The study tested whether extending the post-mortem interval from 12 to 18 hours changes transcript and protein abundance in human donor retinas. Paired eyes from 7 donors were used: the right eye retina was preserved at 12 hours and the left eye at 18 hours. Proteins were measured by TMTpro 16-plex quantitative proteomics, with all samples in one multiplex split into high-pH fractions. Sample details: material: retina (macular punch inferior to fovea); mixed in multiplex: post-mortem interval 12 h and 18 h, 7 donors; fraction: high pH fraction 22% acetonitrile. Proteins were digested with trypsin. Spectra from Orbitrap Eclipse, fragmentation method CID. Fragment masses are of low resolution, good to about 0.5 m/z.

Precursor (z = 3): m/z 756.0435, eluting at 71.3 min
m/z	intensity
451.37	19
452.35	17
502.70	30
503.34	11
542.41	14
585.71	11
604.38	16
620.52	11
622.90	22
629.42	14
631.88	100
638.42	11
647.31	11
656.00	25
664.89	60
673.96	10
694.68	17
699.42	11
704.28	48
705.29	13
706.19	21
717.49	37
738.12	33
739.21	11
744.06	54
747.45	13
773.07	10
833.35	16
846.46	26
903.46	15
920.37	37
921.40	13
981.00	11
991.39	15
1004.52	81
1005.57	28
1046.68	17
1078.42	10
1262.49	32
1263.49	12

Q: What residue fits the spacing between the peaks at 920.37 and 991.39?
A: Subtraction gives 71.02, which matches the residue mass of alanine (A) (71.04).

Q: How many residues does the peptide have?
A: 18 residues in total.

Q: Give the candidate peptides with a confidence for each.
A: (+304.21)-WLLEGTPSSASEGDEDLR
Reliability: very high
Alternatives: none close

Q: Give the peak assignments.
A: b2 at 604.38, y12-H2O^2 at 622.90, b9-H2O^2 at 629.42, y12^2 at 631.88, b9^2 at 638.42, y5 at 647.31, b10-H2O^2 at 664.89, b10^2 at 673.96, b3-H2O at 699.42, y6 at 704.28, y6 M+1 at 705.29, b11^2 or b3 at 717.49, b12-H2O^2 at 773.07, y7 at 833.35, b4 at 846.46, b5 at 903.46, y8 at 920.37, y8 M+1 at 921.40, b16-H2O^2 at 981.00, y9 at 991.39, b6 at 1004.52, b6 M+1 at 1005.57, b17^2 at 1046.68, y10 at 1078.42, y12 at 1262.49, y12 M+1 at 1263.49

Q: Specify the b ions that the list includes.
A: b2, b4, b5, b6, b9, b10 and b17.